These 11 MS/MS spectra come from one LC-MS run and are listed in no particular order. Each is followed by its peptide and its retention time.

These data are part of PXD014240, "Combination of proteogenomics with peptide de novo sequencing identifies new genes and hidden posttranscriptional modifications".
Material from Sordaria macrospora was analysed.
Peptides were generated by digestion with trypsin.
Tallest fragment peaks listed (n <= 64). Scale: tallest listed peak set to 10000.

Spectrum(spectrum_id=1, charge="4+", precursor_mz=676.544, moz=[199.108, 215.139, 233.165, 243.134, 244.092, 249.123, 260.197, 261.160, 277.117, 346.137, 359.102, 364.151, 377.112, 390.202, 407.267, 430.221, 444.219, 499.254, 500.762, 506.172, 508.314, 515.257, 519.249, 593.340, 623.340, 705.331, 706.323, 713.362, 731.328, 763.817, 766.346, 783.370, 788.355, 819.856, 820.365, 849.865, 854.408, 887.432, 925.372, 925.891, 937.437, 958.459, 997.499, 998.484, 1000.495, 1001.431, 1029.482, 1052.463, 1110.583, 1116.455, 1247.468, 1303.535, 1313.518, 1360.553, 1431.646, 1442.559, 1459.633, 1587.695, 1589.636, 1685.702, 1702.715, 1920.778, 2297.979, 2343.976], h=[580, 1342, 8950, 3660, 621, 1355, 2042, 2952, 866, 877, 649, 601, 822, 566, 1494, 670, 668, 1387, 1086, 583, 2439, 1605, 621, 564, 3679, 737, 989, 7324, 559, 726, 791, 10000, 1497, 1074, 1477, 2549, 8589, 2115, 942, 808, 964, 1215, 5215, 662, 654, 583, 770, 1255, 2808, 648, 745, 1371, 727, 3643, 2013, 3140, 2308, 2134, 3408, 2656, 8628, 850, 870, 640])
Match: LFEFM[Oxidation]HESHEGVQDM[Oxidation]AC[Carbamidomethyl]DTFIK - very strong, 99%
Peak annotations: 233.165 is a2 | 244.092 is internal-QD | 249.123 is internal-TF | 260.197 is y2 | 261.160 is b2 | 277.117 is internal-FE | 346.137 is internal-DTF-H2O | 359.102 is internal-C[Carbamidomethyl]DT-H2O | 364.151 is internal-DTF | 377.112 is internal-C[Carbamidomethyl]DT | 390.202 is b3 | 407.267 is y3 | 508.314 is y4 | 623.340 is y5 | 766.346 is y6-NH3 | 783.370 is y6 | 854.408 is y7 | 925.372 is b15^2 | 1001.431 is y8 | 1116.455 is y9 | 1303.535 is b10 | 1360.553 is b11 | 1459.633 is b12 | 1587.695 is b13 | 1685.702 is b14-NH3 | 1702.715 is b14 | 1920.778 is b16
RT: 49.5 min

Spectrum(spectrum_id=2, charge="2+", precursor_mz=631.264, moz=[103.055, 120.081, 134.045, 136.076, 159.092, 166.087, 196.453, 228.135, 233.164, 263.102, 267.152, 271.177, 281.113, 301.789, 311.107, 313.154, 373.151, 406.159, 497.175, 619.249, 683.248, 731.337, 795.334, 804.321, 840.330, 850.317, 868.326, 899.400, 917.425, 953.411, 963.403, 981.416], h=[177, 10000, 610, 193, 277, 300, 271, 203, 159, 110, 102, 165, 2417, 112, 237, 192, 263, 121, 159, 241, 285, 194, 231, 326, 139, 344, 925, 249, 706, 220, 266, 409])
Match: WGEYM[Oxidation]AGGLFD - very strong, 99%
Peak annotations: 120.081 is imm. F | 134.045 is y1 | 136.076 is imm. Y | 159.092 is imm. W | 228.135 is internal-GGL | 263.102 is y2-H2O | 281.113 is y2 | 311.107 is internal-YM[Oxidation] | 373.151 is b3 | 619.249 is b5-CH4SO | 683.248 is b5 | 840.330 is a8 | 850.317 is b8-H2O | 868.326 is b8 | 963.403 is b9-H2O | 981.416 is b9
RT: 76.5 min

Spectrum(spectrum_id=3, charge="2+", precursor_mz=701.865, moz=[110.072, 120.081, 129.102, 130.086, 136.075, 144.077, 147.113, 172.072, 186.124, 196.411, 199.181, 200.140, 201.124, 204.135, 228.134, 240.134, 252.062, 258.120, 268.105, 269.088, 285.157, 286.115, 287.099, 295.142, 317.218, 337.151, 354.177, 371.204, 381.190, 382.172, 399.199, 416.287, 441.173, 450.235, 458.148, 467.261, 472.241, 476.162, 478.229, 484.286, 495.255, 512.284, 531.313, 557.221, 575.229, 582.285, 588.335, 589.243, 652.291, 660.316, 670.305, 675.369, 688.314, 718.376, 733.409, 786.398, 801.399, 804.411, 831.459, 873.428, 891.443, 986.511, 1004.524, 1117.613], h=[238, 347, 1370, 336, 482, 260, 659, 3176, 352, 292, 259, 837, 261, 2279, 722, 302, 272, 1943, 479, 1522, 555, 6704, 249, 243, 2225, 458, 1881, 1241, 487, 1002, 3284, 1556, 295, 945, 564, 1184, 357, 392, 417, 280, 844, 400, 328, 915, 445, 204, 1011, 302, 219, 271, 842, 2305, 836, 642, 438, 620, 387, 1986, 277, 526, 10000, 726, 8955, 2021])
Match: NGNILSESGDVLGK - very strong, 99%
Peak annotations: 129.102 is y1-H2O | 130.086 is y1-NH3 | 144.077 is a2 | 147.113 is y1 | 172.072 is b2 | 186.124 is y2-H2O | 200.140 is internal-NI-CO | 201.124 is internal-LS | 204.135 is y2 | 228.134 is internal-NI | 258.120 is a3 | 268.105 is b3-H2O | 269.088 is b3-NH3 | 285.157 is internal-GNI | 286.115 is b3 | 317.218 is y3 | 371.204 is a4 | 381.190 is b4-H2O | 382.172 is b4-NH3 | 399.199 is b4 | 416.287 is y4 | 484.286 is a5 | 495.255 is b5-NH3 | 512.284 is b5 | 531.313 is y5 | 582.285 is b6-NH3 | 588.335 is y6 | 675.369 is y7 | 786.398 is y8-H2O | 804.411 is y8 | 873.428 is y9-H2O | 891.443 is y9 | 986.511 is y10-H2O | 1004.524 is y10 | 1117.613 is y11
RT: 46.7 min

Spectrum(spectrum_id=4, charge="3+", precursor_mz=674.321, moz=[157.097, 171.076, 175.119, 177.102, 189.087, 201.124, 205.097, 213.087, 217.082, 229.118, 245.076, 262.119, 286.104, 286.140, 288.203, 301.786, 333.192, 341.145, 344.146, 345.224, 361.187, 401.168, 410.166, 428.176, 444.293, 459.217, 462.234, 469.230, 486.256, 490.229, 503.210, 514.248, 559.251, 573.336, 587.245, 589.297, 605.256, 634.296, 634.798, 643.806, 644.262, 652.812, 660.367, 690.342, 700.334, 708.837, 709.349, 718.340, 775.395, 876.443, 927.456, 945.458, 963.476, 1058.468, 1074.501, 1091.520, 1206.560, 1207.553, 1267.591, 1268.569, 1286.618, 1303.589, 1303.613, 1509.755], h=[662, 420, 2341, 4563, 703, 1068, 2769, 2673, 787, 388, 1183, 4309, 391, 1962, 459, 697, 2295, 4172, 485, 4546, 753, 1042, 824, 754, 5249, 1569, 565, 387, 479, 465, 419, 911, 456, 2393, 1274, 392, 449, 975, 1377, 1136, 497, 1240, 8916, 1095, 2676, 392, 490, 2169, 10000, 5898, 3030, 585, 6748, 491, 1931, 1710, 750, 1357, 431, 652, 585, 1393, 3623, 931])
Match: GFGVEDLPDQSTDSEVGIR - very strong, 99%
Peak annotations: 157.097 is internal-GV | 171.076 is internal-ST-H2O | 175.119 is y1 | 177.102 is a2 | 189.087 is internal-ST | 201.124 is internal-VE-CO | 205.097 is b2 | 213.087 is internal-PD | 217.082 is internal-TD | 229.118 is internal-VE | 245.076 is internal-ED | 262.119 is b3 | 286.140 is internal-GVE | 288.203 is y2 | 333.192 is a4 | 341.145 is internal-PDQ | 344.146 is internal-VED | 345.224 is y3 | 361.187 is b4 | 401.168 is internal-GVED | 428.176 is internal-PDQS | 444.293 is y4 | 462.234 is a5 | 490.229 is b5 | 573.336 is y5 | 587.245 is b6-H2O | 605.256 is b6 | 660.367 is y6 | 690.342 is a7 | 700.334 is b7-H2O | 718.340 is b7 | 775.395 is y7 | 876.443 is y8 | 945.458 is y9-H2O | 963.476 is y9 | 1074.501 is y10-NH3 | 1206.560 is y11 | 1303.613 is y12
RT: 61.2 min

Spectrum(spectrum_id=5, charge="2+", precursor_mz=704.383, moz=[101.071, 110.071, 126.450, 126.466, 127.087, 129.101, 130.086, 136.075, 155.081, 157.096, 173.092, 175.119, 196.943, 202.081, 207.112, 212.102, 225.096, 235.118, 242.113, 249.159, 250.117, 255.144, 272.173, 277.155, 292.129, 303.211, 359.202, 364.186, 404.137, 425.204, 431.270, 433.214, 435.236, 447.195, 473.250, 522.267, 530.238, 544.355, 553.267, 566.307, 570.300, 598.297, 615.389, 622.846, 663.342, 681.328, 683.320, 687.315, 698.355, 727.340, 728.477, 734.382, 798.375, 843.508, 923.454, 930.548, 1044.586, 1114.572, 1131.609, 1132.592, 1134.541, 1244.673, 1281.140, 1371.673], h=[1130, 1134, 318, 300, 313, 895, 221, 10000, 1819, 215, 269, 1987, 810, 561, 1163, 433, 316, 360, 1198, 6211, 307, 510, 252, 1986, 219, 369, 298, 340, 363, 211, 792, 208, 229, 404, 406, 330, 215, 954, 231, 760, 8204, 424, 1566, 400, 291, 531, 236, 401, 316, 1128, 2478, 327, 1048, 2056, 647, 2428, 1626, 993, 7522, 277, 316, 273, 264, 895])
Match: YLSNSDLALQKR - very strong, 99%
Peak annotations: 101.071 is imm. Q | 136.075 is imm. Y | 175.119 is y1 | 202.081 is internal-SN | 249.159 is a2 | 277.155 is b2 | 303.211 is y2 | 364.186 is b3 | 431.270 is y3 | 544.355 is y4 | 566.307 is y10^2 | 615.389 is y5 | 622.846 is y11^2 | 728.477 is y6 | 843.508 is y7 | 930.548 is y8 | 1044.586 is y9 | 1114.572 is y10-NH3 | 1131.609 is y10 | 1244.673 is y11
RT: 24.7 min

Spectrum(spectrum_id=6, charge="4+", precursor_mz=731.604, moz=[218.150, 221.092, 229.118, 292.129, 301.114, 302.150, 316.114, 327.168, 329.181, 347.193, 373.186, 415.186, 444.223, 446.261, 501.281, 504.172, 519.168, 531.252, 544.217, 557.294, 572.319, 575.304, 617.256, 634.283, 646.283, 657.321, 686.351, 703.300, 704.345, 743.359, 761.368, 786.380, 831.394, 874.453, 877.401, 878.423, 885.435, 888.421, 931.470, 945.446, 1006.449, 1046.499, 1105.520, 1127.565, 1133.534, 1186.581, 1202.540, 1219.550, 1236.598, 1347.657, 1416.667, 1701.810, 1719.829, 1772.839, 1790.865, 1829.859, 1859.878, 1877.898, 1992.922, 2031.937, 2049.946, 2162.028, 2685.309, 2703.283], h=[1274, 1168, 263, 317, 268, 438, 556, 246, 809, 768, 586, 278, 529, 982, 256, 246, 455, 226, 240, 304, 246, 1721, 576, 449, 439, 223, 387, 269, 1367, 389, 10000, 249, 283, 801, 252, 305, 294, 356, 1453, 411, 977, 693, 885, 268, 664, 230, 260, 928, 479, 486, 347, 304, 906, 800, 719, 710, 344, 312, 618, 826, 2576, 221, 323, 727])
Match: GYADNLKDEVNKPGFAASDGLGEEVEAK - very strong, 99%
Peak annotations: 218.150 is y2 | 221.092 is b2 | 229.118 is internal-EV | 292.129 is b3 | 301.114 is internal-ADN | 302.150 is internal-PGF | 316.114 is internal-GEE | 329.181 is y3-H2O | 347.193 is y3 | 373.186 is internal-PGFA | 444.223 is internal-PGFAA | 446.261 is y4 | 504.172 is b5-NH3 | 531.252 is internal-PGFAAS | 557.294 is y5-H2O | 575.304 is y5 | 617.256 is b6-NH3 | 634.283 is b6 | 704.345 is y6 | 743.359 is y7-H2O | 761.368 is y7 | 874.453 is y8 | 877.401 is b8 | 931.470 is y9 | 1006.449 is b9 | 1046.499 is y10 | 1105.520 is b10 | 1133.534 is y11 | 1202.540 is b11-NH3 | 1219.550 is b11 | 1347.657 is b12 | 1701.810 is b16-H2O | 1719.829 is b16 | 1772.839 is b17-H2O | 1790.865 is b17 | 1859.878 is b18-H2O | 1877.898 is b18 | 1992.922 is b19 | 2031.937 is b20-H2O | 2049.946 is b20 | 2162.028 is y21 | 2685.309 is y26-H2O | 2703.283 is y26
RT: 50.4 min

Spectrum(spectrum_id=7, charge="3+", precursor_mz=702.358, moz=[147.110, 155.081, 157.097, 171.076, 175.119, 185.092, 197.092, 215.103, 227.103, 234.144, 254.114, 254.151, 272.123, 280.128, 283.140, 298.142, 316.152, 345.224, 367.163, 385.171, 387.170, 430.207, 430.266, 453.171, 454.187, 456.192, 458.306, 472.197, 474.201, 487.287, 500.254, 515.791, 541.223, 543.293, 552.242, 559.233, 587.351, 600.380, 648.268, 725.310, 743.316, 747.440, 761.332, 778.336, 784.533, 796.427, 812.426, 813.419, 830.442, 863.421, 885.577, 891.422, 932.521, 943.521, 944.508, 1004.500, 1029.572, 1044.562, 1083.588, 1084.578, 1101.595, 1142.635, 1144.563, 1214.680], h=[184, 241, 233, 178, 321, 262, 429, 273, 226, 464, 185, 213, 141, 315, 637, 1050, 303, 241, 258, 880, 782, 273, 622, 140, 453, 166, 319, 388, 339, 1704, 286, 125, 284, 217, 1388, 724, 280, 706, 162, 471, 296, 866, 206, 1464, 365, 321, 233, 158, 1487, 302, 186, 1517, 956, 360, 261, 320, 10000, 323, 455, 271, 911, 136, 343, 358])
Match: [Acetyl]-ATTSSSPSMAIPGQFLGPVSK - very strong, 99%
Peak annotations: 155.081 is internal-PG | 157.097 is internal-SP-CO | 185.092 is internal-SP | 197.092 is b2-H2O | 215.103 is b2 | 234.144 is y2 | 254.114 is internal-SSP-H2O | 254.151 is internal-GPV | 272.123 is internal-SSP | 283.140 is internal-PGQ | 298.142 is b3-H2O | 316.152 is b3 | 385.171 is b4-H2O | 387.170 is internal-PSMA | 430.207 is internal-PGQF | 430.266 is y4 | 487.287 is y5 | 500.254 is internal-PSMAI | 543.293 is internal-PGQFL | 559.233 is b6-H2O | 743.316 is b8-H2O | 747.440 is y7 | 761.332 is b8 | 932.521 is y9 | 1029.572 is y10
Probably co-isolated: HGEEVPELLGTIQNELGIR (3+, m/z 702.04): 175.119 is y1 | 345.224 is y3 | 453.171 is b4 | 458.306 is y4 | 552.242 is b5 | 587.351 is y5 | 778.336 is b7 | 891.422 is b8 | 1004.500 is b9
RT: 87.8 min

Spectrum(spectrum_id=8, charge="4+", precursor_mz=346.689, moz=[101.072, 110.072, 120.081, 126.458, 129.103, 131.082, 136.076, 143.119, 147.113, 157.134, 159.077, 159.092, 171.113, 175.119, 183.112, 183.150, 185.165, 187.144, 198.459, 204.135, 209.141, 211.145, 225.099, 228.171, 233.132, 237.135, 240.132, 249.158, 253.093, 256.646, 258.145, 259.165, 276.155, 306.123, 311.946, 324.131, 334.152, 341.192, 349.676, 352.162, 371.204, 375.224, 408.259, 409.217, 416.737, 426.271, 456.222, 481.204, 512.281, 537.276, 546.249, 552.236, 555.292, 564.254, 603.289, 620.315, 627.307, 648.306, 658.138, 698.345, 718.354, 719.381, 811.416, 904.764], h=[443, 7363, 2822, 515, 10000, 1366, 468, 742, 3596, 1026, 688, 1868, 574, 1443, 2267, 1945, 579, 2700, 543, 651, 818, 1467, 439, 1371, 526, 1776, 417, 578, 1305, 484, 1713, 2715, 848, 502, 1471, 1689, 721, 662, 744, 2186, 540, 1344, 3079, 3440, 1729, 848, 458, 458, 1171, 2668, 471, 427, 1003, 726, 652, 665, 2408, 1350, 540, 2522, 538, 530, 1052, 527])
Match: KVPTM[Oxidation]LADHVEK - very strong, 99%
Peak annotations: 110.072 is imm. H | 129.103 is y1-H2O | 147.113 is y1 | 211.145 is b2-NH3 | 228.171 is b2 | 256.646 is y4^2 | 258.145 is y2-H2O | 276.155 is y2 | 324.131 is internal-ADH | 349.676 is y6^2 | 352.162 is internal-DHV | 375.224 is y3 | 408.259 is b4-H2O | 426.271 is b4 | 481.204 is internal-DHVE | 512.281 is y4 | 555.292 is b5-H2O | 627.307 is y5 | 698.345 is y6
RT: 11.1 min

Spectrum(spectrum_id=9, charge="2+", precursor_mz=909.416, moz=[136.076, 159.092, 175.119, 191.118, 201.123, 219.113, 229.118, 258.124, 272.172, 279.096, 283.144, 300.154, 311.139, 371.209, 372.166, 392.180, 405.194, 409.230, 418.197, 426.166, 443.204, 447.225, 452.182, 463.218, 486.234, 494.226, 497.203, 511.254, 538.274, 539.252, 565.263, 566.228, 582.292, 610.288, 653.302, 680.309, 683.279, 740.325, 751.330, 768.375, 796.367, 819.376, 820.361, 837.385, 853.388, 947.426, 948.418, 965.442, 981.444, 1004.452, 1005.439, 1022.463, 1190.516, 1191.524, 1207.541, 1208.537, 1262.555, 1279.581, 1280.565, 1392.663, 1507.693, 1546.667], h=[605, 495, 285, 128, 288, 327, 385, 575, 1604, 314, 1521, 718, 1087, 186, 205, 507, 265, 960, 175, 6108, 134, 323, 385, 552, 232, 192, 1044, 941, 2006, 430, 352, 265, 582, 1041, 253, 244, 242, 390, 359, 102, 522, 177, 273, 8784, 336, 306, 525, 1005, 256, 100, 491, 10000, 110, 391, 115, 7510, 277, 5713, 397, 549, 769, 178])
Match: FYDIAWGQPSDEHPR - very strong, 99%
Peak annotations: 136.076 is imm. Y | 159.092 is imm. W | 175.119 is y1 | 201.123 is internal-DI-CO | 229.118 is internal-DI | 258.124 is internal-AW | 272.172 is y2 | 279.096 is internal-YD | 283.144 is a2 | 300.154 is internal-DIA | 311.139 is b2 | 371.209 is internal-IAW | 372.166 is internal-WGQ | 392.180 is internal-YDI | 409.230 is y3 | 426.166 is b3 | 443.204 is internal-AWGQ | 463.218 is internal-YDIA | 486.234 is internal-DIAW | 511.254 is a4 | 538.274 is y4 | 539.252 is b4 | 582.292 is a5 | 610.288 is b5 | 653.302 is y5 | 740.325 is y6 | 768.375 is a6 | 796.367 is b6 | 819.376 is y7-H2O | 820.361 is y7-NH3 | 837.385 is y7 | 853.388 is b7 | 947.426 is y8-H2O | 948.418 is y8-NH3 | 965.442 is y8 | 981.444 is b8 | 1004.452 is y9-H2O | 1005.439 is y9-NH3 | 1022.463 is y9 | 1191.524 is y10-NH3 | 1208.537 is y10 | 1262.555 is b11-H2O | 1279.581 is y11 | 1280.565 is b11 | 1392.663 is y12 | 1507.693 is y13 | 1546.667 is b13
RT: 48.5 min

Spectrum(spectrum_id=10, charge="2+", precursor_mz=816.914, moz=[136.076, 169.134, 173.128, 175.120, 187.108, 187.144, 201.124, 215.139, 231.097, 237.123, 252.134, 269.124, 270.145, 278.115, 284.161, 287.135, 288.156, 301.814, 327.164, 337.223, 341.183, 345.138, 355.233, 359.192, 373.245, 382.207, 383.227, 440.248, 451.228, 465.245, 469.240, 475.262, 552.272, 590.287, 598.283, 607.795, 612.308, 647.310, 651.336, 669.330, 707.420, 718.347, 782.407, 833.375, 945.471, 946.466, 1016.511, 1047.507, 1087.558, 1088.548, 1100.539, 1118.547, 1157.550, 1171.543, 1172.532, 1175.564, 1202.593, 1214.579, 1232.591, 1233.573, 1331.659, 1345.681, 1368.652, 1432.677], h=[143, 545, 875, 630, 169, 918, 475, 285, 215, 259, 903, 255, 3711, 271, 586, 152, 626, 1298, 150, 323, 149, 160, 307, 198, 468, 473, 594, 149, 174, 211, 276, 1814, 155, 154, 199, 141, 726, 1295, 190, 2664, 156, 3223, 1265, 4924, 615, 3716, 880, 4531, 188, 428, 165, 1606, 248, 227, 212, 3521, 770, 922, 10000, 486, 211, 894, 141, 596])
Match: VSTIGGATIDAGDSNVR - very strong, 99%
Peak annotations: 175.120 is y1 | 187.108 is b2 | 187.144 is internal-TI-CO | 215.139 is internal-TI | 270.145 is b3-H2O | 287.135 is internal-GGAT | 288.156 is b3 | 359.192 is internal-STIG | 383.227 is b4-H2O | 440.248 is b5-H2O | 475.262 is y4 | 590.287 is y5 | 607.795 is y13-H2O^2 | 647.310 is y6 | 718.347 is y7 | 833.375 is y8 | 946.466 is y9 | 1047.507 is y10 | 1100.539 is y11-H2O | 1118.547 is y11 | 1157.550 is y12-H2O | 1175.564 is y12 | 1214.579 is y13-H2O | 1232.591 is y13 | 1345.681 is y14
RT: 37.1 min

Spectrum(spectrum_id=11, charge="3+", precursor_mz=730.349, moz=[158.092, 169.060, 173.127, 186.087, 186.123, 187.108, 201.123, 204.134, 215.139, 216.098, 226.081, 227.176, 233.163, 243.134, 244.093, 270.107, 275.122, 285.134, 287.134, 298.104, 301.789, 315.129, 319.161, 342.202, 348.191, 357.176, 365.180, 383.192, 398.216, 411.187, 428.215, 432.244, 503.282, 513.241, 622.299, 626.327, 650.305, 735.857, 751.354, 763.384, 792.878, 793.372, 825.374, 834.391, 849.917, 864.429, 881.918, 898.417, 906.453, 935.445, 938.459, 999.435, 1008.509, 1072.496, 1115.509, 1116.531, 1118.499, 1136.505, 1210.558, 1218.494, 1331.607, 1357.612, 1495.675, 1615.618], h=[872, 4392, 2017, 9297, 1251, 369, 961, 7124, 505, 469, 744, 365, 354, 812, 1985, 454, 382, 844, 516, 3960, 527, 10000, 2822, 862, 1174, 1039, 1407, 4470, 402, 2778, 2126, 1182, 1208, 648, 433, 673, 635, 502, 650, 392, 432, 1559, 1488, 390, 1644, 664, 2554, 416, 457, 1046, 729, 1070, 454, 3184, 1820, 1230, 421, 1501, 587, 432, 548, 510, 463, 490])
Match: ANELLDIFHHTM[Oxidation]TM[Oxidation]ALDGK - very strong, 99%
Peak annotations: 158.092 is a2 | 169.060 is b2-NH3 | 186.087 is b2 | 186.123 is y2-H2O | 187.108 is y2-NH3 | 204.134 is y2 | 215.139 is internal-EL-CO | 216.098 is internal-NE-CO | 226.081 is internal-NE-H2O | 227.176 is internal-LL | 243.134 is internal-EL | 244.093 is internal-NE | 285.134 is internal-FH | 287.134 is a3 | 298.104 is b3-NH3 | 315.129 is b3 | 319.161 is y3 | 342.202 is internal-LLD | 357.176 is internal-NEL | 398.216 is internal-IFH | 411.187 is b4-NH3 | 428.215 is b4 | 432.244 is y4 | 503.282 is y5 | 935.445 is y9-CH4SO | 1118.499 is y10-H2O | 1136.505 is y10
RT: 61.5 min